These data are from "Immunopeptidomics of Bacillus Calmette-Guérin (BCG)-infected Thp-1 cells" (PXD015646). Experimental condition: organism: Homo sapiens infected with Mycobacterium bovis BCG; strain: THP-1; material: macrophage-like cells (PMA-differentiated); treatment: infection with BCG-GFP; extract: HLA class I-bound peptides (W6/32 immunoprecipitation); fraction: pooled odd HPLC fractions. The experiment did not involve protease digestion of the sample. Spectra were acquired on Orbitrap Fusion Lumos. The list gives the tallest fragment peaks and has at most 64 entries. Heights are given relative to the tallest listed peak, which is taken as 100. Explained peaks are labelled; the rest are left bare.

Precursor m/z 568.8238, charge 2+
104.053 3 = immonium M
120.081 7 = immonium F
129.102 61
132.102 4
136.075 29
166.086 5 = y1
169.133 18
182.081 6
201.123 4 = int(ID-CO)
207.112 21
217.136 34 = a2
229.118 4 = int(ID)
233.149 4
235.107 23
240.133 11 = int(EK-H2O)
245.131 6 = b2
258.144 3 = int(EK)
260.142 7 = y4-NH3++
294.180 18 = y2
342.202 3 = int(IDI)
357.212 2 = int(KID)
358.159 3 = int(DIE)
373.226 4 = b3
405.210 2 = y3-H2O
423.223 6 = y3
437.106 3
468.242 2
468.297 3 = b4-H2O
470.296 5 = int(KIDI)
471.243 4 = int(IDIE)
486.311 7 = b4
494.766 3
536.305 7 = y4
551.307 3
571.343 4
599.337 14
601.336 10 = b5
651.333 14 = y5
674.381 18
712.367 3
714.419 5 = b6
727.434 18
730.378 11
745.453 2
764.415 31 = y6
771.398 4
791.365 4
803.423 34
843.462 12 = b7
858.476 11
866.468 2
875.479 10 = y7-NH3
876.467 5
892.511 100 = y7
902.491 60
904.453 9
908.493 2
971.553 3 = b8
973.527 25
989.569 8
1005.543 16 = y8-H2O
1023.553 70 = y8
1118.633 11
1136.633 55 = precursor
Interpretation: IMKIDIEKF
Conf.: confident
Formula: C53H89N11O14S
Calculated monoisotopic mass: 1135.6311 Da
Mass error: +1.7 ppm
Intensity explained: 53%
Cleavages seen: 8 of 8
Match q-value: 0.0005
Observed mass: 1135.633 Da
Order not shown by the fragments: none
Probably co-isolated: YAVEGRDLTL/2 at m/z 568.80, with y1 132.102, y2 233.149, b2 235.107, y6 674.381, b7 791.365, y7 803.423, y8 902.491, b8 904.453, y9 973.527